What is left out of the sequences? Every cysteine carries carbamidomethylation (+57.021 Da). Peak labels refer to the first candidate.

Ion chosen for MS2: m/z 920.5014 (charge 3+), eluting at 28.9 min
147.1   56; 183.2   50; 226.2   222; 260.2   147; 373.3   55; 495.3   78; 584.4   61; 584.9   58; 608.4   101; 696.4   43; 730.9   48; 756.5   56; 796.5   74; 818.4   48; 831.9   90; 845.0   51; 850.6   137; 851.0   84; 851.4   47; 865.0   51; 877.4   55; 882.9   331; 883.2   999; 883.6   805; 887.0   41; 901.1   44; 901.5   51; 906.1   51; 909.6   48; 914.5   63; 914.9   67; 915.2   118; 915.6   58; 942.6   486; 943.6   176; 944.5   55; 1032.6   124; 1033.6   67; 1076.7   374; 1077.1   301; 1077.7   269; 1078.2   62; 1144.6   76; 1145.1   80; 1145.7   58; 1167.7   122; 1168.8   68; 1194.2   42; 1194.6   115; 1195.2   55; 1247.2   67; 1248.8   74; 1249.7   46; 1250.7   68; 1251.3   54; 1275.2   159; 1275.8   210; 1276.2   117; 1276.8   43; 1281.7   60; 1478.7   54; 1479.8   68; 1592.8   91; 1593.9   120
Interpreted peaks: 147.1 (y1+); 183.2 (a2+); 260.2 (y2+); 373.3 (y3+); 584.4 (y11++); 608.4 (b6+); 730.9 (b14-H2O++); 756.5 (y14++); 818.4 (b8+); 831.9 (y23+++); 850.6 (y24+++); 883.2 (y25+++); 901.5 (b9-H2O+); 909.6 (b17++); 914.5 (p-H2O+++); 942.6 (y9+); 943.6 (y9+ M+1); 1032.6 (b10+); 1033.6 (b10+ M+1); 1076.7 (y20++); 1144.6 (b22++); 1167.7 (y11+); 1168.8 (y11+ M+1); 1194.2 (b23++); 1248.8 (b12+); 1249.7 (b12+ M+1); 1250.7 (b24++); 1275.2 (y24++); 1281.7 (y12+); 1478.7 (b14+); 1592.8 (b15+)
ID: IPGPNEPLTISETENPKPSGTQVLLK, probability 0.99
Modifications: none | Share of listed intensity explained: 51% | Cleavages seen: 14 of 25 | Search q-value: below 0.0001 | From protein: Alcohol dehydrogenase GroES domain protein (Nmar_0523, A9A206) | Position in protein: 6-31 | Residues the ladder does not order: P4-E6, P7-L8, T9-I10, S11-E12, T13-E14, P16-K17, P18-Q22

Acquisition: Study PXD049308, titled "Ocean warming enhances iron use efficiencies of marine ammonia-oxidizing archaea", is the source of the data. The sample was taken from Nitrosopumilus maritimus SCM1. Sample details: strain: SCM1; material: whole cells; medium: trace metal clean medium with 1 mM ammonia. Proteins were digested with trypsin. These spectra were measured on Orbitrap Fusion. Fragments were measured at unit resolution, so match them within 0.5 m/z.